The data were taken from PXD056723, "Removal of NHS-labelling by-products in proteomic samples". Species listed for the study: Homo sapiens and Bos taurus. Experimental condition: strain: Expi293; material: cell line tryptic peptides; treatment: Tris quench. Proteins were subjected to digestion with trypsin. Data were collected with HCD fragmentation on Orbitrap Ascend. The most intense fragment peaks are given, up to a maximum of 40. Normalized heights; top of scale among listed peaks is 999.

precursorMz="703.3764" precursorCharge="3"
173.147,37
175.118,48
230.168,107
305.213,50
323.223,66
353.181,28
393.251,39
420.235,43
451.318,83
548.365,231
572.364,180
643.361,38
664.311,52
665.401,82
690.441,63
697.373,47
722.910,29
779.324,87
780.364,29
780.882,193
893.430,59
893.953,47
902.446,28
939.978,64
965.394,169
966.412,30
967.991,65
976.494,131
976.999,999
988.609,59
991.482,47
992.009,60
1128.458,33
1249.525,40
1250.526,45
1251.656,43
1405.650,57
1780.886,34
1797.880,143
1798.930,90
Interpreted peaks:
  548.365 y(2)
  780.882 b(8)²⁺
  572.364 y(4)²⁺
  965.394 b(6)
  779.324 b(4)
  451.318 y(1)
  665.401 y(6)²⁺
  664.311 b(3)
  305.213 whole tag
  697.373 parent-H2O³⁺
  420.235 b(1)
  1128.458 b(7)
  722.910 y(7)²⁺
Proposed peptides:
1) (tmtpro)-DEDDADYK(tmtpro)PK(tmtpro), high
Modifications: a TMTpro tag on the N-terminus, a TMTpro tag on K8 and a TMTpro tag on K10; Intensity explained: 34%; Cleavages seen: 7 of 9; Measured neutral mass: 2107.107 Da; Residues the ladder does not order: E2-D3, A5-D6